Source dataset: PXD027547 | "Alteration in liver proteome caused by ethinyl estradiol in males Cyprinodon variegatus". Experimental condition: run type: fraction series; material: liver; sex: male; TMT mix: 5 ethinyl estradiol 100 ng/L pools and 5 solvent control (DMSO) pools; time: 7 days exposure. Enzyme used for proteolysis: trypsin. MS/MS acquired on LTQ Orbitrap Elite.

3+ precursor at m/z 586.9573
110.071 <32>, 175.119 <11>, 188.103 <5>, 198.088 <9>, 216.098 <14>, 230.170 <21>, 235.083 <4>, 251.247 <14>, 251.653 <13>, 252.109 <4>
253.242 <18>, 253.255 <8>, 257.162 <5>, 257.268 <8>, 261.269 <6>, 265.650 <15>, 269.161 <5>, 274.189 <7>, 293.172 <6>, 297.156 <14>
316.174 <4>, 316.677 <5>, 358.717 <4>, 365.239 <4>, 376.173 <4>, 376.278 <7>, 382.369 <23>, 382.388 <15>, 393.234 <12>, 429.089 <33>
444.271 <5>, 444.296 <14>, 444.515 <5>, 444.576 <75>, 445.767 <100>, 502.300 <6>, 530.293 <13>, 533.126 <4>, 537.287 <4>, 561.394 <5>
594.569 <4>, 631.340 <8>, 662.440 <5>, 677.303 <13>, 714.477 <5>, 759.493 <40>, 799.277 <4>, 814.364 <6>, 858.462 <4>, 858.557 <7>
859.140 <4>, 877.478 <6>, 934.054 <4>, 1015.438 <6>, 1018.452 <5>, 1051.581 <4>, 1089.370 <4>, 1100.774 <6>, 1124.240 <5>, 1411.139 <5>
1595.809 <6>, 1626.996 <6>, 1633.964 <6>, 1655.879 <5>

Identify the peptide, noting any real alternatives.
[TMT6plex]-YHTINSHNC[Carbamidomethyl]EVR 99%

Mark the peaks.
110.071  Imm-H
175.119  y(1)
230.170  tag ion
257.162  y(2)-NH3
265.650  b(2) 2+
274.189  y(2)
316.174  b(3) 2+
365.239  a(1)
393.234  b(1)
502.300  a(2)
530.293  b(2)
631.340  b(3)
677.303  y(5)
814.364  y(6)
858.462  b(5)
1015.438  y(8)

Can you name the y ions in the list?
y1, y2, y5, y6 and y8.

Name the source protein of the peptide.
Heterogeneous nuclear ribonucleoprotein A1a (A0A3Q2CX48), residues 166 to 177.